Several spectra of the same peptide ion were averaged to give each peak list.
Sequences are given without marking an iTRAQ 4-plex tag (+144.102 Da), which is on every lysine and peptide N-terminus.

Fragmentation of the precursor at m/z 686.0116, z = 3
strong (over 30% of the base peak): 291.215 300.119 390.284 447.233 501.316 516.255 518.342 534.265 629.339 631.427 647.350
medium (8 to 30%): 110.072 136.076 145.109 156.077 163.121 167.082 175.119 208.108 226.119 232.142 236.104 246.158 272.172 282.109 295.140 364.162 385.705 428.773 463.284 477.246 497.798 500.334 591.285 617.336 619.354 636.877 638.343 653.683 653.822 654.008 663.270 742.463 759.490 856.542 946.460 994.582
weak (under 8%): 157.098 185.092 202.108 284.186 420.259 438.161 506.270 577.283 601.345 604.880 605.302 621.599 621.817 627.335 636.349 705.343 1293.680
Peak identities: y1 +K (291.215), y2 +V (390.284), y3 +Q (518.342), y4 +L (631.427), y5 +Q (759.490), y6 +P (856.542), y6²⁺ (428.773), y11²⁺ (705.343), b1 +S (232.142), b3 +SQ (447.233), b4 +S (534.265), b5 +L (647.350), b8 +PSD (946.460), y3-H2O (500.334), y3-NH3 (501.316), y5-NH3 (742.463), y6-NH3²⁺ (420.259), y7-H3PO4²⁺ (463.284), b4-H2O (516.255), b5-H2O (629.339), a4 (506.270), a5 (619.354), internal-PS-CO (157.098), internal-PS-H2O (167.082), internal-PS (185.092), internal-PQ (226.119), internal-PSD-H2O (282.109), internal-PSD (300.119), tag ion (145.109)
Assignment: SSQSLPSDSS[+79.9663]PQLQVK (prob. 90%); or SSQSLPSDS[+79.9663]SPQLQVK (prob. 10%)
Localization is not certain.
Elemental formula: C78[13C]6H143N22[15N]2O33P | Share of listed intensity explained: 71% | Backbone bonds with an ion: 11 of 15 | Order taken from the database: S2-Q3, P6-D8, S9-S10

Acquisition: Sample: Mus musculus. Fragmentation type: HCD.